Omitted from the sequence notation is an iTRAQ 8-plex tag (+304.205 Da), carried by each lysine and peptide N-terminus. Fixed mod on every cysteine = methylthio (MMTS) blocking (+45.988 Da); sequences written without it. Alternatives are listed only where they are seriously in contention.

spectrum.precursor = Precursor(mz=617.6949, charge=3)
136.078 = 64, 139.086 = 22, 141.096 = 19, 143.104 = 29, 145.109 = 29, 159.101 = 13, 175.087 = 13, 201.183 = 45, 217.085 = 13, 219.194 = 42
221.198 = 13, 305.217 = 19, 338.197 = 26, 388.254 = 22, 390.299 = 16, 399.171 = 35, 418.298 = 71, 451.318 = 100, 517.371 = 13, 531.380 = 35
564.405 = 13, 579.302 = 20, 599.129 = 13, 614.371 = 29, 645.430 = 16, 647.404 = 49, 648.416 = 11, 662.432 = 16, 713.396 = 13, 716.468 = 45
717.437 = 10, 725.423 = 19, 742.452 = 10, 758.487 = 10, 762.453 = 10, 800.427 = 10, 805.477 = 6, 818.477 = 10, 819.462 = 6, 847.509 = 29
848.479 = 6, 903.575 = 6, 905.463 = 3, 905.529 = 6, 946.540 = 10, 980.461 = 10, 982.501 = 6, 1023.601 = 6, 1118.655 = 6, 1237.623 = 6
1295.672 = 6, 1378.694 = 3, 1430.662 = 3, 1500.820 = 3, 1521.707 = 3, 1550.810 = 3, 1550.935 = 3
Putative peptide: LLANMVYQYK
Reliability: 0.98
Not ruled out: n/a
Calculated monoisotopic mass: 1850.0586 Da; Mass error: +2.3 ppm; Share of listed intensity explained: 39%; Bond coverage: 7 of 9; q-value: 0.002; Protein: Proteasome subunit beta type-5 (PSMB5, P28074); Residues: 141-150; Organism: Homo sapiens; Order not fixed by the main ion series: A3-N4, V6-Y7
Interpreted peaks:
136.078 = 64 [imm(Y)], 139.086 = 22 [?], 141.096 = 19 [?], 143.104 = 29 [?], 145.109 = 29 [?], 159.101 = 13 [?], 175.087 = 13 [?], 201.183 = 45 [?], 217.085 = 13 [?], 219.194 = 42 [?]
221.198 = 13 [?], 305.217 = 19 [?], 338.197 = 26 [?], 388.254 = 22 [?], 390.299 = 16 [a1], 399.171 = 35 [?], 418.298 = 71 [b1], 451.318 = 100 [y1], 517.371 = 13 [?], 531.380 = 35 [b2]
564.405 = 13 [?], 579.302 = 20 [?], 599.129 = 13 [?], 614.371 = 29 [y2], 645.430 = 16 [?], 647.404 = 49 [?], 648.416 = 11 [?], 662.432 = 16 [?], 713.396 = 13 [?], 716.468 = 45 [b4]
717.437 = 10 [?], 725.423 = 19 [y3-NH3], 742.452 = 10 [y3], 758.487 = 10 [?], 762.453 = 10 [?], 800.427 = 10 [?], 805.477 = 6 [?], 818.477 = 10 [?], 819.462 = 6 [?], 847.509 = 29 [b5]
848.479 = 6 [?], 903.575 = 6 [?], 905.463 = 3 [?], 905.529 = 6 [?], 946.540 = 10 [?], 980.461 = 10 [?], 982.501 = 6 [?], 1023.601 = 6 [?], 1118.655 = 6 [?], 1237.623 = 6 [?]
1295.672 = 6 [?], 1378.694 = 3 [?], 1430.662 = 3 [?], 1500.820 = 3 [?], 1521.707 = 3 [?], 1550.810 = 3 [?], 1550.935 = 3 [?]

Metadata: The material is from Homo sapiens. The study examines how the proteome of the human lung adenocarcinoma cell line Calu-3 changes on SARS-CoV-2 infection. Infection was done with and without calpeptin, a cysteine protease inhibitor that acts on the viral protease Mpro and on host cathepsin L and calpain. Each sample was fractionated, apparently by cation exchange, and the fractions were analysed by LC-MS/MS. Sample details: strain: Calu-3; material: cells. The protein sample was treated with trypsin for digestion. Acquired on TripleTOF 5600.